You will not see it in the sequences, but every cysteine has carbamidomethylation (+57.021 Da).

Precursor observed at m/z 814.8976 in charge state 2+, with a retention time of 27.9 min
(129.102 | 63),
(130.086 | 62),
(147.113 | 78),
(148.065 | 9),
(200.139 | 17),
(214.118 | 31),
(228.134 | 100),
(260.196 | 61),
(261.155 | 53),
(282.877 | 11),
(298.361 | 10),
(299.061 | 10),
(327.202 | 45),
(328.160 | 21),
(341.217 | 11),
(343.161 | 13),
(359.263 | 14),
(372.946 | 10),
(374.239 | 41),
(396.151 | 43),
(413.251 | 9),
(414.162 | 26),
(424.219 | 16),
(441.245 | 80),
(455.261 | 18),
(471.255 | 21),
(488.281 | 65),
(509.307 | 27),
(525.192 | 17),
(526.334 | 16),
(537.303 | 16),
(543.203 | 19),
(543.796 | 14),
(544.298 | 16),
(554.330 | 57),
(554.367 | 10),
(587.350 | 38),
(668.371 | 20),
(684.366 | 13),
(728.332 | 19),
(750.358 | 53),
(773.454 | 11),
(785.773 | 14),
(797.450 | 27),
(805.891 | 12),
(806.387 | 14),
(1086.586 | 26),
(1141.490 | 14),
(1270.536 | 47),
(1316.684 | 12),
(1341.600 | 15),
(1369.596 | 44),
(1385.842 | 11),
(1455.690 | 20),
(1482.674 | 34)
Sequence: (-17.03)-QSNTEANQREEVLK (prob. 99%)
Elemental formula: C66H109N21O27; Matched intensity: 41%; Backbone bonds with an ion: 8 of 13; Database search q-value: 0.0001; Taxon: Sparus aurata; Precursor neutral mass: 1627.781 Da
Explained peaks:
129.102	y1-H2O
130.086	y1-NH3
147.113	y1
260.196	y2
359.263	y3
396.151	b4-H2O
414.162	b4
525.192	b5-H2O
543.203	b5
543.796	y9(2+)
544.298	y9(2+)+i
773.454	y6
805.891	p-H2O(2+)
806.387	p-NH3(2+)
1086.586	y9
1141.490	b10
1270.536	b11
1316.684	y11
1341.600	a12
1369.596	b12
1482.674	b13

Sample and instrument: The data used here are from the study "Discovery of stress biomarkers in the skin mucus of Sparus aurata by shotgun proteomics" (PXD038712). Source species: Sparus aurata. The sample: material: skin mucus; treatment: hypoxia. Enzyme: trypsin. Instrument of acquisition: Q Exactive.